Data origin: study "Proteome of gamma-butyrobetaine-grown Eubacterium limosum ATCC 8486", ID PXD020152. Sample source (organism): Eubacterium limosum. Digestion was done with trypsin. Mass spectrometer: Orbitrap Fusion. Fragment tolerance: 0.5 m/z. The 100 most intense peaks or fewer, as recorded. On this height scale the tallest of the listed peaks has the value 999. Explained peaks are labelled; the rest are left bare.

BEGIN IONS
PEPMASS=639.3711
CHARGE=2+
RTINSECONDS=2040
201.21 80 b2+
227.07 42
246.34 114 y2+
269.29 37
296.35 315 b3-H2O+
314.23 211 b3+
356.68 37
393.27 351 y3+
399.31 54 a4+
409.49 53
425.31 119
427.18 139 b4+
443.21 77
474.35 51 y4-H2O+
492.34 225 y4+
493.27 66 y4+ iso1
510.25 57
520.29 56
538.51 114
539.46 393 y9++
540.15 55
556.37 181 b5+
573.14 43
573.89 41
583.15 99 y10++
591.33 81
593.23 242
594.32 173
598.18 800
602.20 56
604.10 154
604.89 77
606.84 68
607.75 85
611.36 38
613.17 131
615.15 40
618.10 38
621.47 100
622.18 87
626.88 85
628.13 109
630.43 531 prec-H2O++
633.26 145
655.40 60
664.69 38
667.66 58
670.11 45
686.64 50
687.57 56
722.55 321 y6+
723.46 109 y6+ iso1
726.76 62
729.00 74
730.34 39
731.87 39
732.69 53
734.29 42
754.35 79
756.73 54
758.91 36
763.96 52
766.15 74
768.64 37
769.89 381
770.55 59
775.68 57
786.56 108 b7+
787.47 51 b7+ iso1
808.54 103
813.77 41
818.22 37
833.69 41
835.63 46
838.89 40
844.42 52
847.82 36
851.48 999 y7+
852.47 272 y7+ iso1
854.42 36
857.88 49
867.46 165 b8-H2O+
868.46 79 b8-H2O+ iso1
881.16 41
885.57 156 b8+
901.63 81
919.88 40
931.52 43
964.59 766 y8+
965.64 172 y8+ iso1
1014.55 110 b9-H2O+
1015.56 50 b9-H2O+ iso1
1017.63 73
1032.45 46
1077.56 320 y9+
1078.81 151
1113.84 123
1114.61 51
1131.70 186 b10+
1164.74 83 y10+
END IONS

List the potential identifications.
LSILEETVFVK
Reliability: 99%
Other contenders: -

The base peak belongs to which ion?
Assignment for m/z 851.48: y7+, i.e. the last 7 residues (EETVFVK), charge 1+.

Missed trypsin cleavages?
Zero.

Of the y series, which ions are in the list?
y2, y3, y4, y6, y7, y8, y9 and y10.

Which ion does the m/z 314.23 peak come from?
The peak at m/z 314.23 is the ion b3+, which here means the first 3 residues (LSI), charge 1+.